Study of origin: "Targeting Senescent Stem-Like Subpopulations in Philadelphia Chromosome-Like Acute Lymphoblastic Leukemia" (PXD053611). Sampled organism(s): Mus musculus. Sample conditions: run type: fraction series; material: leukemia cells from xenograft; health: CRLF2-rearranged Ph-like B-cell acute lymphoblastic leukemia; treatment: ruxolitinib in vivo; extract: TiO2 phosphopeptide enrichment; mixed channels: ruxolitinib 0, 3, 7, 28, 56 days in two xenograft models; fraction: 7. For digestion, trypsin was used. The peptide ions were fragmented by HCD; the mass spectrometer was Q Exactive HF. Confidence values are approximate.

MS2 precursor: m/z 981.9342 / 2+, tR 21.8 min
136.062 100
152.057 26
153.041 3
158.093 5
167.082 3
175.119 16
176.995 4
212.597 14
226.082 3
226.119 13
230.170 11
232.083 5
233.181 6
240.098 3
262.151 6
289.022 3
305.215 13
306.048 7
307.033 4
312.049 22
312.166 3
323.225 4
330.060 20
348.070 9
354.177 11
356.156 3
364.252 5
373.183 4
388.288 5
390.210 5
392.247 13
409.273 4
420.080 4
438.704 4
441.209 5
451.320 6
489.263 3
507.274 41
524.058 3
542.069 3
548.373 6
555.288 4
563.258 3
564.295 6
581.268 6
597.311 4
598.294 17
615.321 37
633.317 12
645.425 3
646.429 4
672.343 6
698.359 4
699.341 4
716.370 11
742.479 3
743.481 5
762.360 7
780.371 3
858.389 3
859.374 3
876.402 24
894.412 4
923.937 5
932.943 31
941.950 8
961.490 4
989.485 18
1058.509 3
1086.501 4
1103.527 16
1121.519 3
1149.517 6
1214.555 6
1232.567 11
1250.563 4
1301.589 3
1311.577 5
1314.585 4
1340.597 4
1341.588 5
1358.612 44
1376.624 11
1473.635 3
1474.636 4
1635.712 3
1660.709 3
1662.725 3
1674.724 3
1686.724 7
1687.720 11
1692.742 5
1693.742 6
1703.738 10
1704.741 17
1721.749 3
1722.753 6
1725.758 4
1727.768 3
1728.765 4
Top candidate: [+304.2071]-SDGS[+79.9663]ENLC[+57.0215]TPQQSR
Conf.: 0.99
Modifications: a TMTpro tag on the N-terminus, phosphorylation on S4 and carbamidomethylation on C8 | Formula: C68[13C]7H125N22[15N]2O33PS | Calculated monoisotopic mass: 1961.8475 Da | Explained intensity: 48% | Backbone bonds with an ion: 12 of 13 | Observed mass: 1961.854 Da | Order not shown by the fragments: P10-Q11
Peak annotations: 175.119: y1 | 262.151: y2 | 390.210: y3 | 615.321: y5 | 716.370: y6 | 876.402: y7 | 438.704: y7 2+ | 989.485: y8 | 1103.527: y9 | 1232.567: y10 | 392.247: b1 | 507.274: b2 | 564.295: b3 | 158.093: y1-NH3 | 373.183: y3-NH3 | 597.311: y5-H2O | 598.294: y5-NH3 | 698.359: y6-H2O | 699.341: y6-NH3 | 858.389: y7-H2O | 859.374: y7-NH3 | 1086.501: y9-NH3 | 1214.555: y10-H2O | 1301.589: y11-H3PO4 | 1358.612: y12-H3PO4 | 1473.635: y13-H3PO4 | 489.263: b2-H2O | 633.317: b4-H3PO4 | 762.360: b5-H3PO4 | 1149.517: b8-H3PO4 | 1250.563: b9-H3PO4 | 364.252: a1 | 932.943: parent-H3PO4 2+ | 226.119: internal-PQ | 354.177: internal-PQQ | 441.209: internal-PQQS | 305.215: cleaved tag | 1474.636: y13-H3PO4 13C